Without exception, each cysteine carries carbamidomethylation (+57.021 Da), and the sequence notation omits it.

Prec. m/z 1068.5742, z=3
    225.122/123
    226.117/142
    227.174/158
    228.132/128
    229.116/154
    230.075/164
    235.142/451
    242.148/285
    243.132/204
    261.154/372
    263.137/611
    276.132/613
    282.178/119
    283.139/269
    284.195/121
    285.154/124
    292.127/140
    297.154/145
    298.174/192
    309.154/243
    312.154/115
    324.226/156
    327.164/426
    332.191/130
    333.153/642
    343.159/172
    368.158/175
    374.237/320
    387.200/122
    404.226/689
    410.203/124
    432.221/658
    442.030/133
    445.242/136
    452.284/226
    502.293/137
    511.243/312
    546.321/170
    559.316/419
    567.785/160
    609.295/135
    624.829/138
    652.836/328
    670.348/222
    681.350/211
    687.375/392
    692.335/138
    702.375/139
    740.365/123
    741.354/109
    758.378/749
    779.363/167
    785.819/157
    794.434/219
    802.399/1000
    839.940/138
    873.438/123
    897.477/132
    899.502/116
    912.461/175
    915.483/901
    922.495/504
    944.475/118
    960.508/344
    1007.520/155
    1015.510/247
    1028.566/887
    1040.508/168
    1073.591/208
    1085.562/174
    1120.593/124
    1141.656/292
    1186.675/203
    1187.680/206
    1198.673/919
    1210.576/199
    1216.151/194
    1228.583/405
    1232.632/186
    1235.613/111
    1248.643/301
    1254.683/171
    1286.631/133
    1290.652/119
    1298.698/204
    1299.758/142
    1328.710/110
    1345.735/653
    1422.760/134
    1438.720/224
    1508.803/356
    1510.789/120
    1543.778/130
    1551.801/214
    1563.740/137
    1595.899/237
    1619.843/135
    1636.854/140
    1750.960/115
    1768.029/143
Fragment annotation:
* 332.19 = y3 +GQK
* 546.32 = y5 +LT
* 960.51 = y8 +WDI
* 1073.59 = y9 +I
* 1186.68 = y10 +I
* 1299.76 = y11 +I
* 1595.90 = y14 +PQA
* 263.14 = b2 +YV
* 445.24 = b4-H2O
* 235.14 = a2
* 1187.68 = y10 iso1
Putative peptide: YVVTFSPLLDTKEDPQAIIIWDILTGQK
Conf.: high, 90%
Protein match: Eukaryotic translation initiation factor 3 subunit B (EIF3B, A0A671UUP7); Neutral mass: 3202.701 Da; Order not shown by the fragments: Y1-V2, V3-D14, P15-A17, W21-I23, L24-T25, G26-K28

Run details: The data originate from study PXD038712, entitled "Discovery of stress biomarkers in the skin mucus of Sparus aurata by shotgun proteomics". Sample organism: Sparus aurata. Sample details: material: skin mucus; treatment: hypoxia. Digestion: trypsin. Tandem mass spectra were obtained on Q Exactive.